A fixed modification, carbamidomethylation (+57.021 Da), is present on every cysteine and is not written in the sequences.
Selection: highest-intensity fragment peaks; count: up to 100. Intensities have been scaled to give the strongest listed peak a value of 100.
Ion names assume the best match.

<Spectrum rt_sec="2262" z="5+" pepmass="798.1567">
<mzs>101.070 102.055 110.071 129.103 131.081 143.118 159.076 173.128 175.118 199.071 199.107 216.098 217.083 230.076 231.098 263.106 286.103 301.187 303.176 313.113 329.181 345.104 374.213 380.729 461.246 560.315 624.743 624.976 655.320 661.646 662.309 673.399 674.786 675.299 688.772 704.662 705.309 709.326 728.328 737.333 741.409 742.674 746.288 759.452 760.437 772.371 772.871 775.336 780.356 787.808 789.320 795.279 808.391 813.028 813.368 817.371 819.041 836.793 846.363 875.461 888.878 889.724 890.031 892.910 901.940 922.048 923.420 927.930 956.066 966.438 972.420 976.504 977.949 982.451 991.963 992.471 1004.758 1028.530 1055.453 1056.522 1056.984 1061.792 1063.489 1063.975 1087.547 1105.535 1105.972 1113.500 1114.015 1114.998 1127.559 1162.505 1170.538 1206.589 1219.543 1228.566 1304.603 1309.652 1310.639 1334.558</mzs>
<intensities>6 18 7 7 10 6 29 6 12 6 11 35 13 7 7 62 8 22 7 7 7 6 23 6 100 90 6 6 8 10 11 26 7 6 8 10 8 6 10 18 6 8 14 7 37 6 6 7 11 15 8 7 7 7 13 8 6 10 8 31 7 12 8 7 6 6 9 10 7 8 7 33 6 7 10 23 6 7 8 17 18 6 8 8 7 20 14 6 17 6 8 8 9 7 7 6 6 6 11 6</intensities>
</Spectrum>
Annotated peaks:
175.118	y1 +R
303.176	y2 +Q
374.213	y3 +A
461.246	y4 +S
560.315	y5 +V
673.399	y6 +L
760.437	y7 +S
875.461	y8 +D
976.504	y9 +T
1105.535	y10 +E
1206.589	y11 +T
159.076	b2 +TG
216.098	b3 +G
329.181	b4 +I
1309.652	b13
655.320	b13(2+)
772.371	b15(2+) +PH
737.333	b22(3+)
1162.505	b23(2+) +N
775.336	b23(3+)
813.028	b24(3+) +L
1087.547	y10-H2O
1304.603	y12-NH3
709.326	y13-H2O(2+)
927.930	b20-H3PO4(2+)
991.963	b21-H3PO4(2+)
1113.500	b23-H3PO4(2+)
131.081	a2
301.187	a4
199.071	internal DT-H2O
217.083	internal DT
230.076	internal DN
231.098	internal TE
345.104	internal DND
101.070	immonium Q
102.055	immonium E
110.071	immonium H
772.871	b15(2+) isotope
813.368	b24(3+) isotope
992.471	b21-H3PO4(2+) isotope
Putative IDs:
1) TGGIGDSRPPSFHPHAGGGS(ph)QENLDNDTETDSLVSAQR, very likely
Calculated mass: 3985.7464 Da; Precursor error: +0.2 ppm; Intensity explained: 56%; Cleavages seen: 19 of 37; Organism: Homo sapiens; Measured neutral mass: 3985.747 Da; Order taken from the database: T1-G2, G5-H13, P14-H15, A16-E22, D25-D27

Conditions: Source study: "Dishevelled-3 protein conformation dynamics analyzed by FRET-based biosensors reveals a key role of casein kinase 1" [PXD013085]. Sample source (organism): Homo sapiens. Sample details: strain: HEK293; material: immunoprecipitated FLAG-DVL3 gel band from cells; genotype: FLAG-DVL3 overexpression; extract: TiO2 phosphopeptide enrichment; method: nanoLC-MS/MS DDA HCD, 65 min gradient. Digested with trypsin. Note that fragmentation was by HCD.